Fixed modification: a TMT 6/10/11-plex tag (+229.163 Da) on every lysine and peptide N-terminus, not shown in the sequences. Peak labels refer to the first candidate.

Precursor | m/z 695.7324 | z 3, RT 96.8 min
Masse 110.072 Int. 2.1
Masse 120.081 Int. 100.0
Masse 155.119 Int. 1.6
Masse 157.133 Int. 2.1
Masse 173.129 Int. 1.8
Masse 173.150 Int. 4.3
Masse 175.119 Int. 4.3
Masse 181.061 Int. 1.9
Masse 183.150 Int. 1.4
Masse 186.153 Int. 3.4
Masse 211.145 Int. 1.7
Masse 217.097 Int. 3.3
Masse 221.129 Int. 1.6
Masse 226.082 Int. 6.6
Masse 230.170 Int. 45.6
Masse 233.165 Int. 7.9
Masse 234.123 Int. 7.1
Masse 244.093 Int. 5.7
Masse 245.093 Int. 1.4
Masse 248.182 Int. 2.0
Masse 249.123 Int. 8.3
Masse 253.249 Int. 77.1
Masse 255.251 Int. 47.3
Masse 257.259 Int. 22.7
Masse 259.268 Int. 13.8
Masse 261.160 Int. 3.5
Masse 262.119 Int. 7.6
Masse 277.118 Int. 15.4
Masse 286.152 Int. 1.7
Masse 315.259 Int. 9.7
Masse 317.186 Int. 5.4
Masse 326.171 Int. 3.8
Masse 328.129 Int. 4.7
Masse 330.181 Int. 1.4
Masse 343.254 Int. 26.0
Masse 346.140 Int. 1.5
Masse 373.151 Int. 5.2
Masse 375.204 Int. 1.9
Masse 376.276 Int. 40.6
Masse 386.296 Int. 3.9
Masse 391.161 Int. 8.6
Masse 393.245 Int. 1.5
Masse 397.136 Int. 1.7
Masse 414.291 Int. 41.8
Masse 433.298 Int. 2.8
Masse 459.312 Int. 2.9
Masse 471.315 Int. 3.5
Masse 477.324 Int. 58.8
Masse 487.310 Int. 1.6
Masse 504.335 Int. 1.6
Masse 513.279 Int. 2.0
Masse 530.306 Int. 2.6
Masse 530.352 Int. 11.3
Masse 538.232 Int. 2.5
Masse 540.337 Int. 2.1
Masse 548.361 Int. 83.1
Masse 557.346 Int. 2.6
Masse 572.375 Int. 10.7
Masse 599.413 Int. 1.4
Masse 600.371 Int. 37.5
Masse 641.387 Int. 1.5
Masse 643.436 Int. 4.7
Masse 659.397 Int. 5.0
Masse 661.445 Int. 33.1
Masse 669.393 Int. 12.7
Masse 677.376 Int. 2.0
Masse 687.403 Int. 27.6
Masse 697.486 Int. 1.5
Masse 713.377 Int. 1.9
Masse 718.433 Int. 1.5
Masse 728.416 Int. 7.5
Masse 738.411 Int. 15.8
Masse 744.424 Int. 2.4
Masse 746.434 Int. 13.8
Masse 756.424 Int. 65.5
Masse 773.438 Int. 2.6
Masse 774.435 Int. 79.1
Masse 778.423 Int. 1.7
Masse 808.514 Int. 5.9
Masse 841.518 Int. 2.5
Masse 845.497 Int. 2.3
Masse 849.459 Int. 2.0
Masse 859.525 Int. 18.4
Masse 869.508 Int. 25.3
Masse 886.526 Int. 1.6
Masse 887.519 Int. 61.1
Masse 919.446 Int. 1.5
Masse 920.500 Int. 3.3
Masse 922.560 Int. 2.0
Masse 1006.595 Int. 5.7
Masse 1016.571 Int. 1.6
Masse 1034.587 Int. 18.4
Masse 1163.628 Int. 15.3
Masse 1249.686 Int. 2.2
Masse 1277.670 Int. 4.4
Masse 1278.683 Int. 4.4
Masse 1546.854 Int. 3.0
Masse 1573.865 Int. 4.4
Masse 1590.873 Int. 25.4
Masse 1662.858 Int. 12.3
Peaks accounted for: y1 +K at 376.276; y2 +T at 477.324; y3 +A at 548.361; y4 +L at 661.445; y5 +F at 808.514; y6 +N at 922.560; b1 +L at 343.254; b2 +A at 414.291; b3 +W at 600.371; b4 +S at 687.403; b5 +S at 774.435; b6 +L at 887.519; b7 +F at 1034.587; b8 +E at 1163.628; b9 +N at 1277.670; y2-H2O at 459.312; y3-H2O at 530.352; y4-H2O at 643.436; b4-H2O at 669.393; b5-H2O at 756.424; b6-H2O at 869.508; b7-H2O at 1016.571; a1 at 315.259; a2 at 386.296; a3 at 572.375; a6 at 859.525; a7 at 1006.595; a9 at 1249.686; int EN-H2O at 226.082; int LF-CO at 233.165; int NF-CO at 234.123; int EN at 244.093; int FE-CO at 249.123; int LF at 261.160; int NF at 262.119; int FE at 277.118; int FEN-H2O at 373.151; int NFL at 375.204; int FEN at 391.161; int FENF at 538.232; imm F at 120.081; tag ion at 230.170; b9 13C at 1278.683
Candidate: LAWSSLFENFLATK
Posterior probability: 0.99
Theoretical neutral mass: 2084.1712 Da
Error: +2.0 ppm
Explained intensity: 73%
Cleavages seen: 13 of 13
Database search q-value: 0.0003
Protein: 2-oxoglutarate dehydrogenase, mitochondrial (KIW84_035600, A0A9D4Y1Z3)
Order not shown by the fragments: none

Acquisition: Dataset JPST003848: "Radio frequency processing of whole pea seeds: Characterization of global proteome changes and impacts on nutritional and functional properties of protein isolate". This sample is of Lathyrus oleraceus subsp. oleraceus origin. Recorded for this sample: material: seed protein isolate. Enzyme used for proteolysis: trypsin. Note that the instrument was Q Exactive.